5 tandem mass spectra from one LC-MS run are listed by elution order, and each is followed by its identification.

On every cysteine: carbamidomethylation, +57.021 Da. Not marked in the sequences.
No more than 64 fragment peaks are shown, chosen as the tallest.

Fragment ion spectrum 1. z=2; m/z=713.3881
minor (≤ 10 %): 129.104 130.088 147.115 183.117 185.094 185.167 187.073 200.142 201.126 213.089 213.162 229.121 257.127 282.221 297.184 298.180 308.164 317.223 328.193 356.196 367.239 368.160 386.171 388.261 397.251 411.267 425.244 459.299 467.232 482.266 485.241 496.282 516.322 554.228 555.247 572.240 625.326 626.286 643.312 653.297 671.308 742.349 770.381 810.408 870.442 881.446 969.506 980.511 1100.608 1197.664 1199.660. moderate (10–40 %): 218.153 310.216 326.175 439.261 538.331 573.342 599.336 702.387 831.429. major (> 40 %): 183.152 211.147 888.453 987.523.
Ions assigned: y(1)-H2O (129.104), y(1)-NH3 (130.088), y(1) (147.115), internal PL-CO (183.152), internal DP-CO (185.094), internal LV-CO (185.167), internal GE (187.073), y(2)-H2O (200.142), a(2) (201.126), internal PL (211.147), internal DP (213.089), internal LV (213.162), y(2) (218.153), b(2) (229.121), internal GGAA (257.127), a(3) (298.180), b(3)-H2O (308.164), internal PLV (310.216), y(3) (317.223), b(3) (326.175), internal PLVG (367.239), y(4) (388.261), a(4) (411.267), internal DPLV (425.244), b(4) (439.261), y(5) (459.299), internal PLVGE (496.282), y(6) (516.322), b(5) (538.331), y(7) (573.342), y(13)++ (599.336), internal PLVGEE (625.326), y(8) (702.387), y(9) (831.429), y(10)-H2O (870.442), y(10) (888.453), y(11)-H2O (969.506), y(11) (987.523), y(12) (1100.608), y(13) (1197.664)
Best candidate: IDPLVGEEGGAAVAK, high, 99%
Molecular formula: C62H104N16O22
Precursor error: +7.4 ppm

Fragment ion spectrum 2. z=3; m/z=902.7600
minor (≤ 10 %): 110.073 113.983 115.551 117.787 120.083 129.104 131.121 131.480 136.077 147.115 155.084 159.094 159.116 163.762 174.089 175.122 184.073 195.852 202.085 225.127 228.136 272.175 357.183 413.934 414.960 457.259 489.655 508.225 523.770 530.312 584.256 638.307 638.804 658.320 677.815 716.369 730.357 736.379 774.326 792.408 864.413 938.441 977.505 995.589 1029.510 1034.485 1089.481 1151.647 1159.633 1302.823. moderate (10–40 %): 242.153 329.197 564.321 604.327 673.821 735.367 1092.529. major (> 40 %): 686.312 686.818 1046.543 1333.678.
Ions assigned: F immonium (120.083), Y immonium (136.077), y(1) (175.122), y(3) (329.197), internal IQD (357.183), y(4) (457.259), y(5) (604.327), y(6) (735.367), y(12)-H2O++ (736.379), y(7) (864.413), y(8) (977.505), y(9) (1092.529), y(11) (1333.678)
Best candidate: MDRFEEVYFRIQDLEMFQPGR, fairly high, 90%
Molecular formula: C121H180N32O35S2
Precursor error: -5.5 ppm

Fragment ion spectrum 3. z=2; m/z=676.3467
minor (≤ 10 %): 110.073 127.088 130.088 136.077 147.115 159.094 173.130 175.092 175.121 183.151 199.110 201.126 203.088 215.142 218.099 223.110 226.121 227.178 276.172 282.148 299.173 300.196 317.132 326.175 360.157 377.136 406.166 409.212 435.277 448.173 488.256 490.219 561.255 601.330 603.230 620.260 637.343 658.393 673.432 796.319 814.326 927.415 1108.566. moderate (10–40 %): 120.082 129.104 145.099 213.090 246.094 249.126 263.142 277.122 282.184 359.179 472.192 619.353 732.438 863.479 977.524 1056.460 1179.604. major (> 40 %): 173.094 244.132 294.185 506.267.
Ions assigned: F immonium (120.082), y(1)-H2O (129.104), y(1)-NH3 (130.088), a(2) (145.099), y(1) (147.115), b(2) (173.094), internal AM-CO (175.092), internal AM (203.088), internal PD (213.090), internal MN-CO (218.099), b(3)-H2O (226.121), internal IL (227.178), b(3) (244.132), internal MN (246.094), y(2)-H2O (276.172), y(2) (294.185), internal AMN (317.132), internal LPD (326.175), internal NMI (359.179), internal PDF (360.157), internal MNM (377.136), y(3) (409.212), internal AMNM (448.173), b(5)-NH3 (472.192), y(4)-H2O (488.256), internal MNMI (490.219), y(4) (506.267), b(6)-NH3 (603.230), y(5) (619.353), b(6) (620.260), y(6) (732.438), y(7) (863.479), y(8) (977.524), y(9) (1108.566), y(10) (1179.604)
Best candidate: TAAMNMILPDFK, high, 99%
Molecular formula: C60H98N14O17S2
Precursor error: +8.3 ppm

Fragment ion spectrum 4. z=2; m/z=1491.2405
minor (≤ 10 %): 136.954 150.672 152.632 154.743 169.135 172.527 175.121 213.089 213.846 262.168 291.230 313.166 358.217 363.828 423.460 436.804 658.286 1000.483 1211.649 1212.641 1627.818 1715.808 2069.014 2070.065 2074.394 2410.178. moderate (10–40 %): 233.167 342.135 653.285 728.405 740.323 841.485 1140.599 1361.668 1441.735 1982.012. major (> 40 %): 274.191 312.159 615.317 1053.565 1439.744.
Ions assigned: y(1) (175.121), internal DP (213.089), a(2) (233.167), y(2) (274.191), internal PVD (312.159), internal DPE (342.135), b(3) (358.217), y(5) (615.317), internal PVDPED (653.285), y(6) (728.405), y(7) (841.485), b(9) (1000.483), y(9) (1053.565), y(10) (1140.599), y(11) (1211.649), y(13) (1439.744), y(15) (1627.818), y(19) (1982.012), y(20) (2069.014), y(23) (2410.178)
Best candidate: FLPVDPEDSPLGSSTPMASPDLLPEDVR, high, 99%
Molecular formula: C131H205N31O46S
Precursor error: +9.7 ppm

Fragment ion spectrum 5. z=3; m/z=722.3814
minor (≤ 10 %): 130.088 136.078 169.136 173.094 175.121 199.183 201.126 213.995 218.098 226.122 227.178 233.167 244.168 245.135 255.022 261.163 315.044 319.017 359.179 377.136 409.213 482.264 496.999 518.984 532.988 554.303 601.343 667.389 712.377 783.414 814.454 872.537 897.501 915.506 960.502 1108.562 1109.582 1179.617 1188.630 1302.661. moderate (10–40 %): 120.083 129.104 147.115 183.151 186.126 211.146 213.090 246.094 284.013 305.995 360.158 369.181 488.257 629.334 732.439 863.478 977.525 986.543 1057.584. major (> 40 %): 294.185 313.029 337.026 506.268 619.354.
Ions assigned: F immonium (120.083), y(1)-H2O (129.104), y(1)-NH3 (130.088), y(1) (147.115), internal TA (173.094), internal LP-CO (183.151), b(2) (186.126), internal IL-CO (199.183), internal LP (211.146), internal PD (213.090), internal MN-CO (218.098), internal IL (227.178), internal LF-CO (233.167), internal MI (245.135), internal MN (246.094), internal LF (261.163), y(2) (294.185), internal NMI (359.179), internal PDF (360.158), internal PVGD (369.181), internal MNM (377.136), y(3) (409.213), internal PVGDL (482.264), y(4)-H2O (488.257), y(4) (506.268), b(6) (554.303), y(5)-H2O (601.343), y(5) (619.354), internal PVGDLF (629.334), b(7) (667.389), y(6) (732.439), b(8) (814.454), y(7) (863.478), b(9)-H2O (897.501), b(9) (915.506), y(8)-NH3 (960.502), y(8) (977.525), b(10) (986.543), b(11) (1057.584), y(9) (1108.562), b(12) (1188.630), b(13) (1302.661)
Best candidate: GKPVGDLFTAAMNMILPDFK, high, 99%
Molecular formula: C99H157N23O27S2
Precursor error: +7.5 ppm

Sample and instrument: In terms of species, the sample is from Homo sapiens. The experiment used HCD for fragmentation.